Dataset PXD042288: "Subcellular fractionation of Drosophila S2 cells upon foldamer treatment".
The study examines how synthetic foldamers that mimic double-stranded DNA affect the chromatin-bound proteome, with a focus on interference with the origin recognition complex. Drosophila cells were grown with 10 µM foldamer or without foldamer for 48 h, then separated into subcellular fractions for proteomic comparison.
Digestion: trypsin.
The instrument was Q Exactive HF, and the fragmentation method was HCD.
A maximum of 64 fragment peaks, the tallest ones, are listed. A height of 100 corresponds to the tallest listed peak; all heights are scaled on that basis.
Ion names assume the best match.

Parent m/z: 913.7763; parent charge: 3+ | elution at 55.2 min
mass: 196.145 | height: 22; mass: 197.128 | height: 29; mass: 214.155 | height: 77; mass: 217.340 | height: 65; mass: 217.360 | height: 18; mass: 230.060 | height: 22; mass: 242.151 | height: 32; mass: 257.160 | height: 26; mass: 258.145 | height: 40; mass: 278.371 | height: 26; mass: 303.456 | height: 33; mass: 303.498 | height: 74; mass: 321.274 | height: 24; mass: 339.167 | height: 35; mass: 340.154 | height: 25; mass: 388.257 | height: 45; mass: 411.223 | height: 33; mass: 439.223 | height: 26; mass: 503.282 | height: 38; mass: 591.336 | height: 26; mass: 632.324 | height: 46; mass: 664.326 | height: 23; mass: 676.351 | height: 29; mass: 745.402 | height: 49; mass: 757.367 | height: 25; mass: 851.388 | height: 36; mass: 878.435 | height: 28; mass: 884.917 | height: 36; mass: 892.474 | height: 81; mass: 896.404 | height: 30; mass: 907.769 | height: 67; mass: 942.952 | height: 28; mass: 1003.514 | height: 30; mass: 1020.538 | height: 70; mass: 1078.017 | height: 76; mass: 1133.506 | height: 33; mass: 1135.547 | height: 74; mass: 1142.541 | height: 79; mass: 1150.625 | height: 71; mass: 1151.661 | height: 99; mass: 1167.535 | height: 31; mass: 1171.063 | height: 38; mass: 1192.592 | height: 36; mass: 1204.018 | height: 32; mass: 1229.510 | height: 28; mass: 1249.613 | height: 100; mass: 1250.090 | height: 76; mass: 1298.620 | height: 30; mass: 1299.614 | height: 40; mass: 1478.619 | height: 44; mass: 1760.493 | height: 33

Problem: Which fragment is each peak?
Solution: 214.155 = a2, 242.151 = b2, 257.160 = y2-H2O, 258.145 = y2-NH3, 339.167 = b3-H2O, 340.154 = b3-NH3, 388.257 = y3, 439.223 = b4-NH3, 503.282 = y4, 632.324 = y5, 745.402 = y6, 851.388 = b15-H2O^2, 884.917 = y14^2, 892.474 = y7, 907.769 = prec-H2O^3, 1003.514 = y8-NH3, 1020.538 = y8, 1078.017 = y18^2, 1135.547 = y9, 1142.541 = y19^2, 1167.535 = b20-H2O^2, 1298.620 = y10, 1299.614 = y10 isotope

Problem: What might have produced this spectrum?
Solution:
1. QIDVETVADRNAEYDQFLEDIQK	99%

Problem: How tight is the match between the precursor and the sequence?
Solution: theoretical_mz=913.7751; error=+1.3 ppm.

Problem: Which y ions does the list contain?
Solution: y3, y4, y5, y6, y7, y8, y9, y10, y14, y18 and y19.

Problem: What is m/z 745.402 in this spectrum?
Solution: m/z 745.402 = y6; the last 6 residues (LEDIQK), charge 1+.